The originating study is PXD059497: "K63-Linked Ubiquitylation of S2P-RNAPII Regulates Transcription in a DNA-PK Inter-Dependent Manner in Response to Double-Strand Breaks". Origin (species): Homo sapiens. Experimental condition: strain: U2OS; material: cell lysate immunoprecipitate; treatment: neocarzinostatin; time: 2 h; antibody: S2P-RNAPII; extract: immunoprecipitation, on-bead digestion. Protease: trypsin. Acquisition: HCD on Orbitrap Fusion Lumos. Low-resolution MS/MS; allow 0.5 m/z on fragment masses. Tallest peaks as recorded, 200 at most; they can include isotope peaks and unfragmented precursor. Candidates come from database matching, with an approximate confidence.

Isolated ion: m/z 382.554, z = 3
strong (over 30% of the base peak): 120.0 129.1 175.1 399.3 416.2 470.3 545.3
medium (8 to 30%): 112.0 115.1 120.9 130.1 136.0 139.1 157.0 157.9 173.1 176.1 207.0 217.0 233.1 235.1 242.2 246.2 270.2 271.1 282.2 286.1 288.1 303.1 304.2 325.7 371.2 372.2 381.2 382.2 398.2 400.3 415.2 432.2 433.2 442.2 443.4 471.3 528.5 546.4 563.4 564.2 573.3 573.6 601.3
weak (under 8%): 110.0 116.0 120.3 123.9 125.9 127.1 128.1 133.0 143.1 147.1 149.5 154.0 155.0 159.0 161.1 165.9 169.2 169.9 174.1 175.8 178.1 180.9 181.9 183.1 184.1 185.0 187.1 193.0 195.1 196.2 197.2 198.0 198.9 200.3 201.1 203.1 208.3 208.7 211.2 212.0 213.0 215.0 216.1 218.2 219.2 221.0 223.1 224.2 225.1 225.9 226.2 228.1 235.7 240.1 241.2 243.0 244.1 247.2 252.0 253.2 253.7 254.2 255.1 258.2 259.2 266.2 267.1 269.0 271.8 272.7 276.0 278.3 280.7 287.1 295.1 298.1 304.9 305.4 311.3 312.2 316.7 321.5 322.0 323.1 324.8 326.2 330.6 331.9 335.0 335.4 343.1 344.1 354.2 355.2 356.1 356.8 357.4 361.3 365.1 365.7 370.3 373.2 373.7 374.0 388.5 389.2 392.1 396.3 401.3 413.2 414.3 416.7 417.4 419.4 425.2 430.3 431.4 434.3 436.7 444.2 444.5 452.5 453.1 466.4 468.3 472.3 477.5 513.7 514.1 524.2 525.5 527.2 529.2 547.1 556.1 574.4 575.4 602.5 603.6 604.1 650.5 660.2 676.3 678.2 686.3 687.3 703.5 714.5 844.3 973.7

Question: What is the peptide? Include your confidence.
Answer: RLEAMLKER
Confidence: secure

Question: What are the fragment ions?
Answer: 129.1 a1, 175.1 y1, 242.2 a2, 270.2 b2, 371.2 a3, 399.3 b3, 400.3 b3+i, 415.2 y3-NH3, 432.2 y3, 470.3 b4, 471.3 b4+i, 545.3 y4, 546.4 y4+i, 601.3 b5, 602.5 b5+i, 714.5 b6

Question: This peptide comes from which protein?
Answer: Kinectin (KTN1, Q86UP2), residues 944 to 952.